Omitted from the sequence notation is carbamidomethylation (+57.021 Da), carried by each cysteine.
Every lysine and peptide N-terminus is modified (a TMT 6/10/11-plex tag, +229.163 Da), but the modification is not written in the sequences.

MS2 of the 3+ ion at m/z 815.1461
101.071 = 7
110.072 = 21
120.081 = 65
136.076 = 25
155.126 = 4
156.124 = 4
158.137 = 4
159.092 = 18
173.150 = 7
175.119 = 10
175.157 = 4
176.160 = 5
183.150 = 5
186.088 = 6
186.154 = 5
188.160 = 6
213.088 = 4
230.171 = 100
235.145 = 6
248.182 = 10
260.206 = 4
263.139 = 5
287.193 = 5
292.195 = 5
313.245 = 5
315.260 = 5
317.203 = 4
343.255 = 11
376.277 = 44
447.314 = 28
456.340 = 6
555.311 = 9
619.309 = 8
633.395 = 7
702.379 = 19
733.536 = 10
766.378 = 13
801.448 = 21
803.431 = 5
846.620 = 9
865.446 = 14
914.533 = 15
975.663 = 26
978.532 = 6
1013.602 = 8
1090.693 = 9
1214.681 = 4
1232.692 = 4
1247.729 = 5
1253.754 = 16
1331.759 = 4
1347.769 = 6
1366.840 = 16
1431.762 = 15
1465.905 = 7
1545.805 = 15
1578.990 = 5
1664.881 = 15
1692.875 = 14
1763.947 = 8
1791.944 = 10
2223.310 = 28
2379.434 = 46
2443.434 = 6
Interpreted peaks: 376.277 y1, 733.536 y2, 846.620 y3, 975.663 y4, 1090.693 y5, 1253.754 y6, 1366.840 y7, 1465.905 y8, 1578.990 y9, 287.193 b1, 619.309 b5, 766.378 b6, 865.446 b7, 978.532 b8, 555.311 b5-CH4SO, 702.379 b6-CH4SO, 801.448 b7-CH4SO, 914.533 b8-CH4SO, 1013.602 b9-CH4SO, 2443.434 precursor, 186.088 internal-GGA, 120.081 imm. F, 136.076 imm. Y, 230.171 whole tag
First choice: GM[Oxidation]GGAFVLVLYDEIKK (50%); or GM[Oxidation]GGAFVLVLYDELKK (50%)
Measured neutral mass: 2442.416 Da

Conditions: The sample was prepared from Homo sapiens. Sample details: strain: iPSC line with NKX2-1 GFP and SFTPC tdTomato reporters; material: iPSC-derived alveolar epithelial type 2 cells; genotype: doxycycline-inducible KRAS G12D in AAVS1; extract: whole proteome; tmt mix: doxycycline vs vehicle. The digest was prepared with trypsin. What were the spectra measured on? Q Exactive HF-X. Charge deconvolution was applied to those fragments whose charge was readable.